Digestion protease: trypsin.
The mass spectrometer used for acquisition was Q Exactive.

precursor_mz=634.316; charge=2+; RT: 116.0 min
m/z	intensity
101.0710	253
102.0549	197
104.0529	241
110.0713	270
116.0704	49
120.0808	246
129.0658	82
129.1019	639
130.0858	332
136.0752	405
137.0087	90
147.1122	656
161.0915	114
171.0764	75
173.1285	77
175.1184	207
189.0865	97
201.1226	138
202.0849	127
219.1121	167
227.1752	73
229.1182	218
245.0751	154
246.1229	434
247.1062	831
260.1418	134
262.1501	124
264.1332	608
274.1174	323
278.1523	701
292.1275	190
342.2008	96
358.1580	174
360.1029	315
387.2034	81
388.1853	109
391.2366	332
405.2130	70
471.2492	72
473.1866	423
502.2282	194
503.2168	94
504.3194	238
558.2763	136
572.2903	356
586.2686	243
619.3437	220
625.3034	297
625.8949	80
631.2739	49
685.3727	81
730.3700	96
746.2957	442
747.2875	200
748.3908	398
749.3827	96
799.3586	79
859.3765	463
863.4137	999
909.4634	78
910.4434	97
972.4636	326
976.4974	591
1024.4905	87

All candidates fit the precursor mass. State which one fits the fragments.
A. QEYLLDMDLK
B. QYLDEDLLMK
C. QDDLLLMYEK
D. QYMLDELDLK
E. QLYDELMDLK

Candidate B.

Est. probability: 99%
Peak identities: 147.1122 -> y1+ | 278.1523 -> y2+ | 391.2366 -> y3+ | 504.3194 -> y4+ | 619.3437 -> y5+ | 748.3908 -> y6+ | 863.4137 -> y7+ | 976.4974 -> y8+ | 292.1275 -> b2+ | 405.2130 -> b3+ | 129.1019 -> y1-H2O+ | 130.0858 -> y1-NH3+ | 260.1418 -> y2-H2O+ | 730.3700 -> y6-H2O+ | 274.1174 -> b2-H2O+ | 387.2034 -> b3-H2O+ | 388.1853 -> b3-NH3+ | 502.2282 -> b4-H2O+ | 503.2168 -> b4-NH3+ | 631.2739 -> b5-H2O+ | 746.2957 -> b6-H2O+ | 747.2875 -> b6-NH3+ | 859.3765 -> b7-H2O+ | 972.4636 -> b8-H2O+ | 101.0710 -> a1+ | 264.1332 -> a2+ | 625.3034 -> precursor-H2O++ | 201.1226 -> internal-LD-CO | 227.1752 -> internal-LL | 229.1182 -> internal-LD | 245.0751 -> internal-DE | 342.2008 -> internal-DLL | 358.1580 -> internal-LDE | 360.1029 -> internal-DED | 473.1866 -> internal-LDED | 102.0549 -> imm. E | 104.0529 -> imm. M | 136.0752 -> imm. Y